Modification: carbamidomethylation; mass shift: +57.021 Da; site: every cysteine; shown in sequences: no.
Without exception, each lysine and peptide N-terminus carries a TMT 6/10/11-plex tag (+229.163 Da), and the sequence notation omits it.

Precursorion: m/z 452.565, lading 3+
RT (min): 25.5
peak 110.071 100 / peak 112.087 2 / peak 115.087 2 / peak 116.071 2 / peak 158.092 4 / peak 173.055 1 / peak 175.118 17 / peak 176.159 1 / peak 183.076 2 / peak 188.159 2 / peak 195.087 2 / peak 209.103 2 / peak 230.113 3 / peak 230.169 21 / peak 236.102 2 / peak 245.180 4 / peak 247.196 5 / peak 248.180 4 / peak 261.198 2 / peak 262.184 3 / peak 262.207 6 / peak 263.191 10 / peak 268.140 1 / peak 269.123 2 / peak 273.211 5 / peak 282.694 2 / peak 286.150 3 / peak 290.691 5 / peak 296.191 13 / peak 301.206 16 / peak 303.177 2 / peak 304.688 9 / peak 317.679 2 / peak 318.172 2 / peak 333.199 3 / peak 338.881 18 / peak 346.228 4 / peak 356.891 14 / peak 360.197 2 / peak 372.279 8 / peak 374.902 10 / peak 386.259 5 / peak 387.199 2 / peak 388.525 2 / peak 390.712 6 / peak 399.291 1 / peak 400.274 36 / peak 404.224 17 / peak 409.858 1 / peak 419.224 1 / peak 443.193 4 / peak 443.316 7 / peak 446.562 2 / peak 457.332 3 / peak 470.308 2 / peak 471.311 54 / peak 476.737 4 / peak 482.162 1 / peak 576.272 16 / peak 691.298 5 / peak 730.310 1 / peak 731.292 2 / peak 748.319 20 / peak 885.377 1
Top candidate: AVAHGDGDTQR, probability 99%
Chemical formula: C52[13C]4H91N18[15N]O20; Calculated monoisotopic mass: 1354.6792 Da; Share of listed intensity explained: 73%; Backbone bonds with an ion: 10 of 10; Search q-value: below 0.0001; Protein's organism: Mus musculus
Peak labels:
y1: 175.118
y2: 303.177
y3: 404.224
y5: 576.272
y6: 691.298
y7: 748.319
y8: 885.377
y8(2+): 443.193
b1: 301.206
b2: 400.274
b3: 471.311
b4(2+): 304.688
b5(2+): 333.199
b6(2+): 390.712
b7(2+): 419.224
b8(2+): 476.737
y1-NH3: 158.092
y2-NH3: 286.150
y3-NH3: 387.199
y7-H2O: 730.310
y7-NH3: 731.292
a1: 273.211
a2: 372.279
a3: 443.316
precursor-H2O(3+): 446.562
internal GD: 173.055
internal HG: 195.087
internal AH: 209.103
internal TQ: 230.113
imm H: 110.071
imm R-NH3: 112.087
cleaved tag: 230.169

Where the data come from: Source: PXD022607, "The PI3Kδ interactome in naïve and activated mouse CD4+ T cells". The sample was obtained from Mus musculus. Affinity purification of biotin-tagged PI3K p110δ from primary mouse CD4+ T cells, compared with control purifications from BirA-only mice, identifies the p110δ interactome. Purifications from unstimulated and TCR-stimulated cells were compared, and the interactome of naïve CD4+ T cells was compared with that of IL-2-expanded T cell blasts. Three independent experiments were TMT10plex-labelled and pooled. Sample conditions: material: CD4+ T cell blasts; extract: streptavidin affinity purification; mixed: p110δ-AviTag vs control pull-down, unstimulated vs TCR-stimulated. Digestion: trypsin. Acquired on Q Exactive Plus with HCD.